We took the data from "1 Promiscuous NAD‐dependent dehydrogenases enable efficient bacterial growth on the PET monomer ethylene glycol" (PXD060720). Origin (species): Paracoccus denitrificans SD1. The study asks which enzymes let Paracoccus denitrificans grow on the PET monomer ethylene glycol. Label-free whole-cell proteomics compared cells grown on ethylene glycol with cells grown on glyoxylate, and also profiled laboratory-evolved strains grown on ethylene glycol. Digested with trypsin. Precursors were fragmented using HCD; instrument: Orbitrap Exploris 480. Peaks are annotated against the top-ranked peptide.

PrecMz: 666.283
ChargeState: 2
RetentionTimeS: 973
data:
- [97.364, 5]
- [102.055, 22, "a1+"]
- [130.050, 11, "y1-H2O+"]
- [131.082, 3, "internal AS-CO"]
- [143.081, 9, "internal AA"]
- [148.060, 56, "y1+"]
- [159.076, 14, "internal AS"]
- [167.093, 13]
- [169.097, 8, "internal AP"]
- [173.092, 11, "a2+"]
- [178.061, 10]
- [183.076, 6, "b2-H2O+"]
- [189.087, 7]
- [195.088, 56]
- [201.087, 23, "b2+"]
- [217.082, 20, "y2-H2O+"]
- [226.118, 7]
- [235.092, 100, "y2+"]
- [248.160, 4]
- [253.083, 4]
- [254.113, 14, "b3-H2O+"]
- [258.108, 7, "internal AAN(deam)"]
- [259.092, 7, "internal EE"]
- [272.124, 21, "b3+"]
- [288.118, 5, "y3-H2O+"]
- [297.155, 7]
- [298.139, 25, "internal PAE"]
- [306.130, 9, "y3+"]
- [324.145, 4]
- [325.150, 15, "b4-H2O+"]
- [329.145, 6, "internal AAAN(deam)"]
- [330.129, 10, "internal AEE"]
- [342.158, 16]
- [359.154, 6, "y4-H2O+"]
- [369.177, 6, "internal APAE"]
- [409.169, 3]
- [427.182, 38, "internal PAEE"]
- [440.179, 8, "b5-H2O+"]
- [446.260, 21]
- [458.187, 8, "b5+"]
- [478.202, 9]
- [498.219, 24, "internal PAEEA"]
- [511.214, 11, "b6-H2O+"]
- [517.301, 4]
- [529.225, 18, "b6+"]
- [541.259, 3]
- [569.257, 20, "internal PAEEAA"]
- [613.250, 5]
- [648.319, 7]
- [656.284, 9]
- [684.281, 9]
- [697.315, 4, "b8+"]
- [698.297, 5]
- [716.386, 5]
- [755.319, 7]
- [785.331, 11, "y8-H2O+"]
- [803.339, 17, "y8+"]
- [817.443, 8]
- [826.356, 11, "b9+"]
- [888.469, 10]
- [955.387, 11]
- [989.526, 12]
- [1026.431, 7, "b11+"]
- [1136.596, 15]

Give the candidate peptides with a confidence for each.
EAAAN(deam)APAEEAASE
Confidence: 99%
Close rivals: none in contention

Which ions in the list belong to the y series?
y1, y2, y3 and y8.

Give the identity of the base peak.
m/z 235.092 is y2+: the last 2 residues (SE), charge 1+.

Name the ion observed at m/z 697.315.
The ion b8+ gives the peak at m/z 697.315; it corresponds to the first 8 residues (EAAANAPA), charge 1+.

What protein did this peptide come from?
Small ribosomal subunit protein bS16 (rpsP, A1B8V3), residues 111 to 124.